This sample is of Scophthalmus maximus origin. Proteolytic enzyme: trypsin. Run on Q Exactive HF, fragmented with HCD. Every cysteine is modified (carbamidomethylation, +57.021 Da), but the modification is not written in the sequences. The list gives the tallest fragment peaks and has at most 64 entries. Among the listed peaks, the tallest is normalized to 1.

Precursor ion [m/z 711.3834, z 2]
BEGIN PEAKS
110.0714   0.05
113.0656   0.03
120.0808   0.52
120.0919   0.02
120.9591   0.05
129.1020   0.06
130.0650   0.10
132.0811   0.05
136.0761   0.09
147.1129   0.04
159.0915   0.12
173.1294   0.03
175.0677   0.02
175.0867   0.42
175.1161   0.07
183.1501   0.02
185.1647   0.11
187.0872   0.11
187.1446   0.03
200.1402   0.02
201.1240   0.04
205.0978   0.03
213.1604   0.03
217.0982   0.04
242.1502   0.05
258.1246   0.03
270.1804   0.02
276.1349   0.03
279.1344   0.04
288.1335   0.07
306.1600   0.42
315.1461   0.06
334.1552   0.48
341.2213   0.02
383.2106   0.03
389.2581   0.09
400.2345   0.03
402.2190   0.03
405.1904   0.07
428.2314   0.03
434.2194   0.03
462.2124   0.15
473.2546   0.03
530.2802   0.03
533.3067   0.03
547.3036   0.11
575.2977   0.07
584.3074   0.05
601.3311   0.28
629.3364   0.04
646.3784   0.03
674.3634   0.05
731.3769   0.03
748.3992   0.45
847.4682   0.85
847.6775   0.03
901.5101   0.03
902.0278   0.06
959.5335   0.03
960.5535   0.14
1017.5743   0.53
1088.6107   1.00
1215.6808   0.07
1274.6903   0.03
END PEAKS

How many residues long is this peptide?
The peptide is 12 residues long.

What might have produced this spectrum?
FWAGIVFPDITR 0.99

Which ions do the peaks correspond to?
imm. F 120.0808
imm. W 159.0915
int. IV-28 185.1647
int. IV 213.1604
int. AGI 242.1502
int. WA 258.1246
int. GIV 270.1804
a2 306.1600
int. WAG 315.1461
b2 334.1552
int. AGIV 341.2213
b3 405.1904
int. WAGI 428.2314
a4 434.2194
b4 462.2124
a5 547.3036
b5 575.2977
y5-17 584.3074
y5 601.3311
y11-17(2+) 629.3364
b6 674.3634
y6-17 731.3769
y6 748.3992
y7 847.4682
y8 960.5535
y9 1017.5743
y10 1088.6107
y11 1274.6903

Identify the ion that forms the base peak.
The identity of the m/z 1088.6107 peak is y10: the last 10 residues (AGIVFPDITR), charge 1+.

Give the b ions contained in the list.
b2, b3, b4, b5 and b6.

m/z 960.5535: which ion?
The ion observed at m/z 960.5535 is y8. It represents the last 8 residues (IVFPDITR), charge 1+.

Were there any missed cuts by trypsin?
Zero.